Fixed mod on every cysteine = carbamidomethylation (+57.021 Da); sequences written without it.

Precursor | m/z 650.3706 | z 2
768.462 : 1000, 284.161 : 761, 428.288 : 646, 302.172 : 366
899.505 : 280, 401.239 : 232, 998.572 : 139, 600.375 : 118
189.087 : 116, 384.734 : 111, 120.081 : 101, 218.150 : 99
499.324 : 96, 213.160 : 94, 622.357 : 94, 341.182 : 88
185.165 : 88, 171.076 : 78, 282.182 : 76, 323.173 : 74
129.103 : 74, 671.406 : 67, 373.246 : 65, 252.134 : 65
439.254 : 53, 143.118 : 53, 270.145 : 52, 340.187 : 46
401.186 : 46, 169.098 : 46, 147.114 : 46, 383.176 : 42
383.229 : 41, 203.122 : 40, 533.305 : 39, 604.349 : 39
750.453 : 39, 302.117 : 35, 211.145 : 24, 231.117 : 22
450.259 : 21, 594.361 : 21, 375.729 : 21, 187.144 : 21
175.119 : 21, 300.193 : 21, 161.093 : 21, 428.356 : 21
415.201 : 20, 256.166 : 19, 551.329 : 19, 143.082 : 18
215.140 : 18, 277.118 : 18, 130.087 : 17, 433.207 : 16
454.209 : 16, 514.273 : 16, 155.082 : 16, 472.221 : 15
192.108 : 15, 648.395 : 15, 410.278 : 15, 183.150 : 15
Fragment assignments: 147.11 y1 +K; 218.15 y2 +A; 428.29 y4 +PL; 499.32 y5 +A; 600.38 y6 +T; 671.41 y7 +A; 768.46 y8 +P; 384.73 y8 2+; 899.51 y9 +M; 450.26 y9 2+; 998.57 y10 +V; 189.09 b2 +ST; 302.17 b3 +I; 401.24 b4 +V; 129.10 y1-H2O; 130.09 y1-NH3; 410.28 y4-H2O; 750.45 y8-H2O; 375.73 y8-H2O 2+; 171.08 b2-H2O; 284.16 b3-H2O; 383.23 b4-H2O; 514.27 b5-H2O; 161.09 a2; 373.25 a4; 169.10 PA internal; 183.15 PL-CO internal; 185.17 IV-CO internal; 187.14 TI-CO internal; 203.12 VM-CO internal; 211.15 PL internal; 213.16 IV internal; 215.14 TI internal; 231.12 VM internal; 252.13 PAT-H2O internal; 270.15 PAT internal; 282.18 APL internal; 341.18 PATA internal; 401.19 MPAT internal
Peptide call: STIVMPATAPLAK
Confidence: 0.99
Theoretical neutral mass: 1298.7268 Da | Cleavages seen: 10 of 12 | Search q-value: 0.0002 | Protein's organism: Clostridioides difficile

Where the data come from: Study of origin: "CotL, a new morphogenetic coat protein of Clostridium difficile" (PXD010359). This sample is of Clostridioides difficile 630 origin. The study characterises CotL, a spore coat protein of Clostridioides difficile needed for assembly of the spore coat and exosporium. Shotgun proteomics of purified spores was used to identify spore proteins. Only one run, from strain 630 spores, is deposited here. Cleavage enzyme: trypsin. Peptides were fragmented with HCD and the spectra were recorded on Q Exactive HF.